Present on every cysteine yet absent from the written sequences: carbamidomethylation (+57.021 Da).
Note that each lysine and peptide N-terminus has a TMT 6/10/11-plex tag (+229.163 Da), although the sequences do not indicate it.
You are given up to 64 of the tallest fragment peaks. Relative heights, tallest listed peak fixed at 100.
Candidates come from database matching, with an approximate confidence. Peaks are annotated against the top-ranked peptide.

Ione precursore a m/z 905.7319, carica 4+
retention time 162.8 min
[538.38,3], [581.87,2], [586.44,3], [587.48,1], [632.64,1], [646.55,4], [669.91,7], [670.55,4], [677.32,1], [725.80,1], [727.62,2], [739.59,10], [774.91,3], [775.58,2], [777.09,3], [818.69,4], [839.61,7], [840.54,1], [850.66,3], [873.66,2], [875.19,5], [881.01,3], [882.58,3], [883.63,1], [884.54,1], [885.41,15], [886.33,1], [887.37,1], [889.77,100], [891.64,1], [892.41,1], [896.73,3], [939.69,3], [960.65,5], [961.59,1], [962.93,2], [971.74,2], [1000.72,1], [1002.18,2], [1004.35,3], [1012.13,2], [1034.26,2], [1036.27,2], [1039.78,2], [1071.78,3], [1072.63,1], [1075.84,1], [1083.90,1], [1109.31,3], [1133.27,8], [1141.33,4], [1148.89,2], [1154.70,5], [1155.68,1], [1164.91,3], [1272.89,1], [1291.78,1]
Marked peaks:
* 586.44 = y3 +PLK
* 882.58 = y6 +PAQ
* 669.91 = y9++ +NWR
* 850.66 = y12++ +M(ox)VD
* 971.74 = y14++ +EL
* 1036.27 = y15++ +E
* 1071.78 = y16++ +A
* 538.38 = b5++
* 646.55 = b7++ +SE
* 739.59 = b9++ +GE
* 774.91 = b10++ +A
* 839.61 = b11++ +E
* 960.65 = b13++ +EL
* 1034.26 = b14++ +M(ox)
* 1141.33 = b16++ +VD
* 883.63 = y6 isotope
Match: KLNFNSEGEAEELM(ox)VDNWRPAQPLK picked at isotope +1, 85%
Modified residues: oxidation on M14
Formula: C152[13C]12H259N38[15N]3O48S
Explained intensity: 24%
Bonds covered: 10 of 24
Organism: Rattus norvegicus

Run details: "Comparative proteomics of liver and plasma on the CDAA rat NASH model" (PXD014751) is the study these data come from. Source species: Rattus norvegicus. Conditions of this sample: strain: Han Wistar (RjHan:WI); time: 12 weeks on diet; diet: CDAA and CSAA animals mixed in one TMT plex. For digestion, trypsin was used. Tandem mass spectra were obtained on Orbitrap Fusion Lumos by means of CID fragmentation. Low-resolution MS/MS; allow 0.5 m/z on fragment masses.